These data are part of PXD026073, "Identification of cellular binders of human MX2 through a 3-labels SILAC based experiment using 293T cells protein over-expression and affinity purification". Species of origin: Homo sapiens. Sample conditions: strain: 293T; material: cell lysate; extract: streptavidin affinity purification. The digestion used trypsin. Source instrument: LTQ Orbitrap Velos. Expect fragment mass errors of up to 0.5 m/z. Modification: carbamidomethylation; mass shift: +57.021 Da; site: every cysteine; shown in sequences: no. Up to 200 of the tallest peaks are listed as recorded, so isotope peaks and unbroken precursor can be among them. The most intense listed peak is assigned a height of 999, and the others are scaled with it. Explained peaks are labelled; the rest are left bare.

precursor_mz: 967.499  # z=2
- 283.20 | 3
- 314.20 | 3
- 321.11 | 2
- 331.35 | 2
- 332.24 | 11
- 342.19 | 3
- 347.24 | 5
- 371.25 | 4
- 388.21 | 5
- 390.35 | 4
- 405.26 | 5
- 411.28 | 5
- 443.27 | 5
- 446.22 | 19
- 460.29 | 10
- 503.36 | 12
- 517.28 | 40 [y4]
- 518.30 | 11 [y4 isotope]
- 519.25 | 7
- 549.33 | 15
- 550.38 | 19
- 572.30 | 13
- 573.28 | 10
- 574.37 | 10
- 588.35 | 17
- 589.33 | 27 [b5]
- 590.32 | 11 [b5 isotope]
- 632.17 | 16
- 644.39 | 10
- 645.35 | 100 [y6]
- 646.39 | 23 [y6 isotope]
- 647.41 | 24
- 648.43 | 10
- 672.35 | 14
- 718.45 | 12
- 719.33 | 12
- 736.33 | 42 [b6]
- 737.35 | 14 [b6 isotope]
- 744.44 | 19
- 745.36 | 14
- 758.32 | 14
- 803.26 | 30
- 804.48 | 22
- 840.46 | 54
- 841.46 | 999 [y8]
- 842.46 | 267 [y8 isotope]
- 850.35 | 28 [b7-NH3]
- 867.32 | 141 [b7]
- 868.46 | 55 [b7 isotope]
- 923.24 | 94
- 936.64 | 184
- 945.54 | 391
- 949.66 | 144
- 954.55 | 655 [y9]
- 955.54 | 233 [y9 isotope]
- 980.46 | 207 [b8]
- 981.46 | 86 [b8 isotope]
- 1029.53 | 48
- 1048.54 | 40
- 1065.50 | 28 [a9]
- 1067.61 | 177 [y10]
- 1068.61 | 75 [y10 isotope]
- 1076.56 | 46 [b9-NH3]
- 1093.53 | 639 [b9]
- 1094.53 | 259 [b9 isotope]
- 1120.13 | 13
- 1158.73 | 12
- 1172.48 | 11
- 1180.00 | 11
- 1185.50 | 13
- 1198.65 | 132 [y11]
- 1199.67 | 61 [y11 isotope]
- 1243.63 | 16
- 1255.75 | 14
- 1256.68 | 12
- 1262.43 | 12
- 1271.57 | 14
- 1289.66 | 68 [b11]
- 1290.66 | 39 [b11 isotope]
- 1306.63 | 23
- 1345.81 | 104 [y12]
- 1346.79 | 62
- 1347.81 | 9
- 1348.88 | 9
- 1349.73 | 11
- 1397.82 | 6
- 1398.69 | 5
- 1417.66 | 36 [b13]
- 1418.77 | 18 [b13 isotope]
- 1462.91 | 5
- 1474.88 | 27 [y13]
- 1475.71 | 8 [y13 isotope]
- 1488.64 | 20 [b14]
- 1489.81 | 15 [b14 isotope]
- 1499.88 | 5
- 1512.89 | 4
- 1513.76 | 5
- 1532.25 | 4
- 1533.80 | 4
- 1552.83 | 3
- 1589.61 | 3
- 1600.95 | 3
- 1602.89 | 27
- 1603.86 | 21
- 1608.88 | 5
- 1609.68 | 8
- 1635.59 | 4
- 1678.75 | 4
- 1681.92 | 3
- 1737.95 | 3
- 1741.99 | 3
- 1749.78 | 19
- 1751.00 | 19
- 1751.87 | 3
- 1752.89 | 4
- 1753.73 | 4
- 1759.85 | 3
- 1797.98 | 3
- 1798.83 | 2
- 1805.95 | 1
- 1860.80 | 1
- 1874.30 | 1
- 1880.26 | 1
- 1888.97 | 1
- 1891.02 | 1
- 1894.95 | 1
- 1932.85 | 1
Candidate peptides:
#1 LAM(ox)QEFMILPVGAANFR(+10) (very strong, 99%)
PTMs: oxidation on M3 and a heavy SILAC label on R17
Elemental formula: C81[13C]6H138N18[15N]4O23S2
Theoretical neutral mass: 1932.9829 Da
Share of listed intensity explained: 73%
Cleavages seen: 9 of 16
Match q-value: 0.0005
Neutral mass: 1932.983 Da
Residues whose order the peaks leave open: L1-Q4, P10-V11, G12-A13, N15-R17